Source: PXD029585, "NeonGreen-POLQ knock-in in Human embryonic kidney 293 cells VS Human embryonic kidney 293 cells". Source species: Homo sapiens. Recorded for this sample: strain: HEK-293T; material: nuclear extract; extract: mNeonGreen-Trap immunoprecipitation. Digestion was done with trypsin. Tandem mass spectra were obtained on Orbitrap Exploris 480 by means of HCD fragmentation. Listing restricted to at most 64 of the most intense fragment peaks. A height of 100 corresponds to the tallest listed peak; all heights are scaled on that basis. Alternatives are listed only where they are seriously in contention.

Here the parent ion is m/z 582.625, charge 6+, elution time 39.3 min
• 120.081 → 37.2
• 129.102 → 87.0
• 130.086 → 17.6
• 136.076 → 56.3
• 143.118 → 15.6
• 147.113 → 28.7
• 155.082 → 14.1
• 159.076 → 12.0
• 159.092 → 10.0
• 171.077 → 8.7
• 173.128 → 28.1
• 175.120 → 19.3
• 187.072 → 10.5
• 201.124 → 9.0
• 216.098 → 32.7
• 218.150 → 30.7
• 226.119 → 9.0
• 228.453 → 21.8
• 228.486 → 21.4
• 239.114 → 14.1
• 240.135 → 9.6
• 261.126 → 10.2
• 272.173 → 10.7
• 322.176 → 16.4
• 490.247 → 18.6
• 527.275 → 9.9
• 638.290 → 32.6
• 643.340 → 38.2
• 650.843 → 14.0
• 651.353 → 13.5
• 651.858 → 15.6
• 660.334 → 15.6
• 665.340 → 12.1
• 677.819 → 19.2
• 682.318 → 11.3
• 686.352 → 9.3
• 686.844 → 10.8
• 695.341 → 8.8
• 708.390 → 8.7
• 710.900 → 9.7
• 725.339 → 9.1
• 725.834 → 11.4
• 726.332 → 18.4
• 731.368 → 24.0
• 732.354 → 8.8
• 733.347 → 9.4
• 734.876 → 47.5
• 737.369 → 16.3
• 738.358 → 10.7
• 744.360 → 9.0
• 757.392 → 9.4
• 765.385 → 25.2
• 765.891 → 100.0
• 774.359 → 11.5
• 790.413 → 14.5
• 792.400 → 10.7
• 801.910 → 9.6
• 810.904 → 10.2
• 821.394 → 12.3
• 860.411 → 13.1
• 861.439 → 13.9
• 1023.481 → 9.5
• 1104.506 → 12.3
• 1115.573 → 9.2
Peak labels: 734.876 y13++; 643.340 y5+; 120.081 Imm-F; 638.290 b7+; 175.120 y1+; 322.176 y5++; 790.413 y6+; 239.114 b2+; 272.173 y2+; 686.352 y12++
ID: THTSGPGVQSPGLATGESTEKPPQGEVAFPHHPR (0.90)
PTMs: none
Monoisotopic mass: 3489.7025 Da
Share of listed intensity explained: 20%
Bond coverage: 8 of 33
Protein match: Zinc finger protein 446 (ZNF446, Q9NWS9)
Precursor neutral mass: 3489.706 Da
Order not shown by the fragments: T1-H2, T3-G7, V8-K21, P23-A28, P30-H32
Probable co-eluting peptide: AAYEAELGDAR, 2+, precursor 583.28. Ions: 660.334 y6+; 731.368 y7+; 860.411 y8+; 1023.481 y9+